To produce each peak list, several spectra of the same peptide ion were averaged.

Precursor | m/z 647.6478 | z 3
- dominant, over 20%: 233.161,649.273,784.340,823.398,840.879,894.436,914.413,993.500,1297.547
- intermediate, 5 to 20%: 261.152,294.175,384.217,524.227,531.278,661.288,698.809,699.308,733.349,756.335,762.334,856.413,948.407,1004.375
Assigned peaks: 294.175: y2+, 524.227: y4+, 661.288: y5+, 762.334: y6+, 948.407: y7+, 1297.547: y10+, 649.273: y10++, 698.809: y11++, 784.340: y13++, 840.879: y14++, 914.413: y15++, 261.152: b2+, 993.500: b9+, 233.161: a2+, 384.217: internal-IGNV, 699.308: y11++ isotope
Peptide call: LFIGNVPHDWTHDDFK
Certainty: 99%
Other contenders: n/a
Mods: none | Formula: C91H125N23O25 | Cleavages seen: 10 of 15

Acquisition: Taxon: Zea mays. Ions fragmented via CID.